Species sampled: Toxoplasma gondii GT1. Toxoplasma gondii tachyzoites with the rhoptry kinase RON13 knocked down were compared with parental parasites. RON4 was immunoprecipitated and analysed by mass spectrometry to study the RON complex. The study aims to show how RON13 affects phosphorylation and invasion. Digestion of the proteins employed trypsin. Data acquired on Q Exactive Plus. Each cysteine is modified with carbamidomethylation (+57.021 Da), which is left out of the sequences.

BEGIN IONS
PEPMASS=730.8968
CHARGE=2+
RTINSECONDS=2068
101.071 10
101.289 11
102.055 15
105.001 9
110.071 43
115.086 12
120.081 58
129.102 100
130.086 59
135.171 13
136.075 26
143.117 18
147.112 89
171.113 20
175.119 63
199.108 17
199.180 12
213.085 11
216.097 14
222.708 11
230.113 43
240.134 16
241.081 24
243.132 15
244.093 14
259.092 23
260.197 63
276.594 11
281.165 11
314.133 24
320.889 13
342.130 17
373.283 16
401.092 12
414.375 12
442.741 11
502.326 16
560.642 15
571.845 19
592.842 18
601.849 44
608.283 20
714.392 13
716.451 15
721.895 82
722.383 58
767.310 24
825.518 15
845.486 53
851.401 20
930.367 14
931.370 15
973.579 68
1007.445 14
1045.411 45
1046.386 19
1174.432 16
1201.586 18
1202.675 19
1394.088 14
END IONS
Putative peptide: EETQKETLELLK
Confidence in the match: secure
Formula: C63H109N15O24; Precursor mass error: +1.4 ppm; Protein match: Glucosephosphate-mutase GPM2 (TGGT1_318580, A0A125YJC3); Organism: Toxoplasma gondii; Precursor neutral mass: 1459.779 Da; Stretches of unproven order: T3-Q4, T7-L8
Fragment ions: y1-H2O at 129.102, y1 at 147.112, prec-H2O++ at 721.895, y8 at 973.579, y2 at 260.197, y1-NH3 at 130.086, prec-NH3++ at 722.383, y7 at 845.486, y10++ at 601.849, int(TQ) at 230.113, b2-H2O at 241.081, b2 at 259.092, y10 at 1202.675, b10 at 1201.586, y10-H2O++ at 592.842, b3-H2O at 342.130, y3 at 373.283, y4 at 502.326, a1 at 102.055, y6 at 716.451, int(LE) at 243.132, Q immonium at 101.071